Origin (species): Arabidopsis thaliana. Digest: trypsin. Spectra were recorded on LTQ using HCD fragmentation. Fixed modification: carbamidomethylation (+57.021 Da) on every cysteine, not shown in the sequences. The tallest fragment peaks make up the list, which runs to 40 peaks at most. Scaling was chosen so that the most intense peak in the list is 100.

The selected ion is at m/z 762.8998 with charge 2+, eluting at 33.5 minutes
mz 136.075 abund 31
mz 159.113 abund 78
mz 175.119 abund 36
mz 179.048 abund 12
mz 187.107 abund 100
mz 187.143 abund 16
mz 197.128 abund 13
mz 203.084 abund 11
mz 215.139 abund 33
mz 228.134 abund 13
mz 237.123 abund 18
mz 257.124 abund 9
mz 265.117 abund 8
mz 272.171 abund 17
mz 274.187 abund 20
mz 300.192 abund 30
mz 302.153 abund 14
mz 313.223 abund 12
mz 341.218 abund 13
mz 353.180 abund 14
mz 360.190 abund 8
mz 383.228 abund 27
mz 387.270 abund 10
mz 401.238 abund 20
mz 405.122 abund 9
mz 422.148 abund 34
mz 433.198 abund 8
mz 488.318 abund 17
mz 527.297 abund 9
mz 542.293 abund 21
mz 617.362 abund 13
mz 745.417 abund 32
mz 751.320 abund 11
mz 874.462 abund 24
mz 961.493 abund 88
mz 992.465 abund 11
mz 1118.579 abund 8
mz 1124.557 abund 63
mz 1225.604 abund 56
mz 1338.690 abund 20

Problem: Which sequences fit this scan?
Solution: SVLTYSEQETLVR
Estimated confidence: secure

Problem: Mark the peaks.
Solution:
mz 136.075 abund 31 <Imm-Y>
mz 159.113 abund 78 <a2>
mz 175.119 abund 36 <y1>
mz 179.048 abund 12 <unknown>
mz 187.107 abund 100 <b2>
mz 187.143 abund 16 <internal LT-CO>
mz 197.128 abund 13 <internal LT-H2O>
mz 203.084 abund 11 <unknown>
mz 215.139 abund 33 <internal LT>
mz 228.134 abund 13 <unknown>
mz 237.123 abund 18 <internal TY-CO>
mz 257.124 abund 9 <unknown>
mz 265.117 abund 8 <internal TY>
mz 272.171 abund 17 <unknown>
mz 274.187 abund 20 <y2>
mz 300.192 abund 30 <b3>
mz 302.153 abund 14 <unknown>
mz 313.223 abund 12 <unknown>
mz 341.218 abund 13 <unknown>
mz 353.180 abund 14 <unknown>
mz 360.190 abund 8 <unknown>
mz 383.228 abund 27 <b4-H2O>
mz 387.270 abund 10 <y3>
mz 401.238 abund 20 <b4>
mz 405.122 abund 9 <unknown>
mz 422.148 abund 34 <unknown>
mz 433.198 abund 8 <unknown>
mz 488.318 abund 17 <y4>
mz 527.297 abund 9 <unknown>
mz 542.293 abund 21 <unknown>
mz 617.362 abund 13 <y5>
mz 745.417 abund 32 <y6>
mz 751.320 abund 11 <unknown>
mz 874.462 abund 24 <y7>
mz 961.493 abund 88 <y8>
mz 992.465 abund 11 <unknown>
mz 1118.579 abund 8 <unknown>
mz 1124.557 abund 63 <y9>
mz 1225.604 abund 56 <y10>
mz 1338.690 abund 20 <y11>

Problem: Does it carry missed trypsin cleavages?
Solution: No, none.

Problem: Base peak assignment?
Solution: The m/z 187.107 peak is b2, meaning the first 2 residues (SV), charge 1+.

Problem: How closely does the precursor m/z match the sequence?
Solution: Error +1.3 ppm vs. calculated m/z 762.8988.